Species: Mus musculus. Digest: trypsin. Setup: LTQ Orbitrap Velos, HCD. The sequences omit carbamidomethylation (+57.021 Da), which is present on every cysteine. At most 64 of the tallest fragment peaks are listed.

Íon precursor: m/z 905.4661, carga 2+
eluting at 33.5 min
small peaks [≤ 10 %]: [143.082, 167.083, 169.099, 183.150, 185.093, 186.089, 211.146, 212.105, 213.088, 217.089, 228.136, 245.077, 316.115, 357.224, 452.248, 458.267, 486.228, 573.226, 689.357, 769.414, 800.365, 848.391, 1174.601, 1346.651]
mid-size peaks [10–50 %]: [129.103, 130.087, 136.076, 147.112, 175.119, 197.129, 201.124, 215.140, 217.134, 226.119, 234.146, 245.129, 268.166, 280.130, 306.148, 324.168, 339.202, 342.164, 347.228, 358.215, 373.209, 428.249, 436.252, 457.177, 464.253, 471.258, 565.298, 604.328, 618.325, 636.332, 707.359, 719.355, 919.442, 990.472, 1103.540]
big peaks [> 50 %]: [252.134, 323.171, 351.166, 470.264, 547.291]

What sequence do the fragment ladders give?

The precursor appears at m/z 905.4661 with charge 2+; its neutral mass is 1808.918 Da.

y series from the C-terminal end, starting value H2O + H+ (19.018):
y1 147.112: +128.094 = K
y2 234.146: +87.034 = S
y3 347.228: +113.082 = L/I
y5 604.328: +257.100 = a gap that may be A + W, or C(+57.02) + P, or E + Q (this step gives no order)
y6 719.355: +115.027 = D
y7 848.391: +129.036 = E
y8 919.442: +71.051 = A
y9 990.472: +71.030 = A
y10 1103.540: +113.068 = L/I
Subtract the last y ion from the whole peptide (MH+): 706.38 = a stretch that the mass alone does not identify

Here is the b series, read from the N-terminus and starting from a proton (1.007):
b(n) 280.130: +279.123 = a stretch that the mass alone does not identify
b(n) 351.166: +71.036 = A
b(n) 464.253: +113.087 = L/I
b(n) 565.298: +101.045 = T
b(n) 636.332: +71.034 = A
b(n) 707.359: +71.027 = A

These singly charged ions give only part of the sequence: <gap 279.123>ALTAALAAED<gap 257.100>LSK. Mass does not tell L from I, so L stands for either.

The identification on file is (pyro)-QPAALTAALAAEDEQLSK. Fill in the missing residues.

279.123 = (pyro)-QPA (calculated 279.122)
257.100 = EQ (calculated 257.101)
Calculated mass 1808.916 Da; observed 1808.918 Da.

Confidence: firm, 99%
Peak identities: 129.103 y1-H2O; 130.087 y1-NH3; 143.082 int AA; 147.112 y1; 169.099 int PA; 197.129 int LT-H2O; 201.124 int LS; 215.140 int LT; 234.146 y2; 245.077 int ED; 252.134 a3; 280.130 b3; 316.115 int AED; 323.171 a4; 347.228 y3; 351.166 b4; 436.252 a5; 458.267 y4-NH3; 464.253 b5; 547.291 b6-H2O; 565.298 b6; 604.328 y5; 618.325 b7-H2O; 636.332 b7; 689.357 b8-H2O; 707.359 b8; 719.355 y6; 848.391 y7; 919.442 y8; 990.472 y9; 1103.540 y10; 1174.601 y11